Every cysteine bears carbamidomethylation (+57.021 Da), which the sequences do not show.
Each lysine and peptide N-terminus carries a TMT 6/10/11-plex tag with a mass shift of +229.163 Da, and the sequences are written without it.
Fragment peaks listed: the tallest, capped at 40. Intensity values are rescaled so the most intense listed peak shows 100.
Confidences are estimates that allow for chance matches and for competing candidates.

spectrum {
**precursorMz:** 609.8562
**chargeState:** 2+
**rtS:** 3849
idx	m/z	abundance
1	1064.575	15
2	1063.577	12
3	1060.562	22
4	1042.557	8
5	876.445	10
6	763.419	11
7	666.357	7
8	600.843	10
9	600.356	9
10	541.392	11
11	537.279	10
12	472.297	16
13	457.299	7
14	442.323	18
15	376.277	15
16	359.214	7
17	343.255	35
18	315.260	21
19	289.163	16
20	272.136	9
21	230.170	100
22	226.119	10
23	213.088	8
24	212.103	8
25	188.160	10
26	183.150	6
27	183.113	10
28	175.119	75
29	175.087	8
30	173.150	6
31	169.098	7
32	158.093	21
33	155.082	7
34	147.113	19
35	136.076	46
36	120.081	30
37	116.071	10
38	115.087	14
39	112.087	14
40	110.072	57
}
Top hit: IEQYIPAR
Probability: 95%
Modifications: only the fixed ones
Calculated mass: 1217.6971 Da
Share of listed intensity explained: 47%
Backbone bonds with an ion: 5 of 7
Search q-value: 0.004
Source protein: RE24176p (Dmel\CG2201, Q8IMF4)
Stretches of unproven order: I5-A7
Annotation: 175.12 y1 +R | 343.26 b1 +I | 472.30 b2 +E | 600.36 b3 +Q | 763.42 b4 +Y | 158.09 y1-NH3 | 315.26 a1 | 112.09 R-NH3 immonium | 136.08 Y immonium | 230.17 whole tag

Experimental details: Sample: Drosophila melanogaster. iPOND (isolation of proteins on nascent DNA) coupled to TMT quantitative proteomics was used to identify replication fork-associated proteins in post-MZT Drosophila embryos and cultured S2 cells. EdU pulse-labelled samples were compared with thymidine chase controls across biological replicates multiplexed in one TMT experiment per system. Sample conditions: extract: iPOND streptavidin pull-down of EdU-labelled nascent chromatin; multiplexed conditions: EdU pulse and thymidine chase replicates. Enzyme: trypsin. Fragmentation was done with HCD.